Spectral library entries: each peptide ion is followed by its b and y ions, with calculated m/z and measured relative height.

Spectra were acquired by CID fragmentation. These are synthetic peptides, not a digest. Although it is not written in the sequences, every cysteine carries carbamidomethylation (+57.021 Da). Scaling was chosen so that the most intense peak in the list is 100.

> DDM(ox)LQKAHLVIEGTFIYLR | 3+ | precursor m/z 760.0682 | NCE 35
288.203 <3> (y2), 374.171 <2> (b6^2), 378.097 <21> (b3),
406.737 <2> (y6^2), 451.266 <13> (y3), 478.219 <35> (b8^2),
491.181 <9> (b4), 499.769 <3> (y8^2), 534.761 <64> (b9^2),
556.311 <5> (y9^2), 564.350 <21> (y4), 584.295 <79> (b10^2),
619.239 <13> (b5), 640.837 <60> (b11^2), 662.387 <11> (y11^2),
705.358 <37> (b12^2), 711.419 <35> (y5), 730.917 <15> (y12^2),
733.869 <30> (b13^2), 747.334 <12> (b6), 784.393 <14> (b14^2),
812.466 <30> (y6), 818.371 <12> (b7), 830.483 <17> (y14^2),
857.927 <14> (b15^2), 869.488 <100> (y7), 894.512 <11> (y15^2),
914.469 <21> (b16^2), 951.054 <7> (y16^2), 955.430 <15> (b8),
996.001 <9> (b17^2), 998.531 <78> (y8), 1024.572 <6> (y17^2),
1052.543 <14> (b18^2), 1068.514 <5> (b9), 1111.615 <80> (y9),
1167.583 <4> (b10), 1210.683 <30> (y10), 1280.667 <2> (b11),
1323.767 <5> (y11)

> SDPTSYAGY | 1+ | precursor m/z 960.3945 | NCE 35
473.203 <4> (y4), 488.199 <3> (b5), 560.235 <6> (y5),
651.262 <37> (b6), 722.299 <100> (b7), 758.336 <56> (y7),
779.321 <50> (b8)

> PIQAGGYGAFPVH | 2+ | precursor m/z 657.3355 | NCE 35
211.144 <13> (b2), 255.145 <4> (y2), 339.203 <57> (b3),
352.198 <78> (y3), 410.240 <29> (b4), 467.261 <8> (b5),
499.266 <51> (y4), 524.283 <9> (b6), 552.267 <36> (y11^2),
570.303 <14> (y5), 608.809 <8> (y12^2), 627.325 <71> (y6),
687.346 <20> (b7), 744.367 <5> (b8), 790.388 <22> (y7),
815.405 <25> (b9), 847.410 <40> (y8), 904.431 <100> (y9),
962.473 <51> (b10), 975.468 <90> (y10), 1059.526 <2> (b11),
1103.527 <42> (y11), 1158.594 <24> (b12), 1216.611 <3> (y12)

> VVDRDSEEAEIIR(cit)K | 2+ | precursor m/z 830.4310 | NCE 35
304.198 <9> (y2), 314.171 <2> (b3), 417.282 <6> (y3),
470.272 <4> (b4), 501.230 <5> (b9^2), 530.366 <10> (y4),
565.752 <36> (b10^2), 585.299 <21> (b5), 622.294 <70> (b11^2),
659.409 <5> (y5), 672.331 <3> (b6), 673.849 <19> (y11^2),
678.836 <50> (b12^2), 730.446 <4> (y6), 731.363 <3> (y12^2),
780.897 <2> (y13^2), 801.374 <15> (b7), 859.488 <7> (y7),
930.416 <21> (b8), 988.531 <1> (y8), 1001.453 <16> (b9),
1075.563 <8> (y9), 1130.496 <90> (b10), 1190.590 <1> (y10),
1243.580 <100> (b11), 1356.664 <78> (b12), 1513.749 <11> (b13)

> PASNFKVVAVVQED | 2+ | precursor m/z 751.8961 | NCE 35
256.129 <1> (b3), 263.087 <3> (y2), 370.172 <7> (b4),
372.706 <21> (b7^2), 391.146 <19> (y3), 457.758 <1> (b9^2),
490.214 <32> (y4), 493.779 <5> (y9^2), 507.293 <16> (b10^2),
517.241 <19> (b5), 556.827 <10> (b11^2), 567.314 <14> (y10^2),
589.283 <13> (y5), 620.856 <38> (b12^2), 624.335 <2> (y11^2),
645.336 <28> (b6), 660.320 <26> (y6), 667.851 <1> (y12^2),
685.377 <59> (b13^2), 703.370 <9> (y13^2), 744.404 <7> (b7),
759.388 <3> (y7), 843.472 <47> (b8), 858.457 <5> (y8),
914.509 <26> (b9), 986.552 <6> (y9), 1013.578 <100> (b10),
1112.646 <77> (b11), 1133.620 <4> (y10), 1240.705 <16> (b12),
1247.663 <2> (y11), 1334.695 <4> (y12)

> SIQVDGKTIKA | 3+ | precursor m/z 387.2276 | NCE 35
201.123 <9> (b2), 309.203 <9> (y6^2), 329.182 <1> (b3),
416.250 <6> (y8^2), 471.766 <20> (b9^2), 480.280 <100> (y9^2),
543.277 <2> (b5)

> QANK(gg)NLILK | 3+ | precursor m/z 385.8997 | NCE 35
147.113 <19> (y1), 187.144 <2> (y3^2), 200.103 <2> (b2),
243.686 <6> (y4^2), 260.197 <51> (y2), 278.646 <3> (b4^2),
300.708 <2> (y5^2), 314.146 <7> (b3), 335.667 <4> (b5^2),
373.281 <100> (y3), 392.209 <1> (b6^2), 421.777 <7> (y6^2),
448.751 <8> (b7^2), 478.798 <6> (y7^2), 486.365 <25> (y4),
505.293 <6> (b8^2), 514.317 <4> (y8^2), 556.284 <2> (b4),
600.408 <13> (y5), 783.411 <1> (b6)

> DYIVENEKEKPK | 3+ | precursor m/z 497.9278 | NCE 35
147.113 <3> (y1), 186.634 <6> (y3^2), 244.166 <90> (y2),
251.155 <10> (y4^2), 279.098 <8> (b2), 372.261 <100> (y3),
379.724 <1> (y6^2), 392.182 <12> (b3), 436.745 <1> (y7^2),
501.303 <29> (y4), 550.801 <1> (y9^2), 560.761 <4> (b9^2),
607.343 <4> (y10^2), 620.293 <30> (b5), 624.809 <52> (b10^2),
673.335 <10> (b11^2), 688.875 <2> (y11^2), 863.378 <6> (b7),
991.473 <6> (b8), 1120.516 <7> (b9)

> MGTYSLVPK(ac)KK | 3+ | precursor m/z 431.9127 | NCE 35
189.069 <2> (b2), 271.687 <4> (y4^2), 421.279 <2> (y7^2),
502.811 <6> (y8^2), 542.366 <11> (y4), 553.334 <15> (y9^2),
574.313 <1> (b10^2), 581.845 <100> (y10^2), 653.296 <3> (b6)

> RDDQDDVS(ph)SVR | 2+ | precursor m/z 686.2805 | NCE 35
272.135 <24> (b2), 274.187 <5> (y2), 315.628 <7> (b5^2),
361.219 <25> (y3), 373.141 <4> (b6^2), 387.162 <53> (b3),
422.675 <1> (b7^2), 429.174 <10> (y7^2), 493.203 <1> (y8^2),
506.174 <10> (b8^2), 515.221 <25> (b4), 528.218 <23> (y4),
550.716 <5> (y9^2), 599.225 <10> (b10^2), 608.230 <19> (y10^2),
627.286 <37> (y5), 630.248 <70> (b5), 742.313 <20> (y6),
745.275 <100> (b6), 844.343 <20> (b7), 857.340 <6> (y7),
985.399 <10> (y8), 1011.341 <2> (b8), 1098.374 <4> (b9),
1100.426 <16> (y9), 1197.442 <7> (b10), 1215.453 <3> (y10)

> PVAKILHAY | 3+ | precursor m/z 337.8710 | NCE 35
182.081 <55> (y1), 197.128 <35> (b2), 198.634 <7> (b4^2),
252.134 <2> (y4^2), 253.118 <33> (y2), 255.176 <13> (b5^2),
268.166 <19> (b3), 311.718 <2> (b6^2), 372.724 <12> (y6^2),
380.247 <79> (b7^2), 390.177 <14> (y3), 396.261 <20> (b4),
408.242 <83> (y7^2), 415.766 <87> (b8^2), 457.777 <100> (y8^2),
503.261 <34> (y4), 509.345 <1> (b5), 616.345 <13> (y5),
622.429 <1> (b6), 744.440 <1> (y6)

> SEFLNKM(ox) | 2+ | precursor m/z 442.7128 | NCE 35
166.053 <7> (y1), 217.082 <50> (b2), 294.148 <5> (y2),
334.675 <20> (y5^2), 364.150 <25> (b3), 399.197 <3> (y6^2),
408.191 <51> (y3), 477.234 <8> (b4), 521.275 <28> (y4),
591.277 <2> (b5), 668.344 <100> (y5), 719.372 <8> (b6)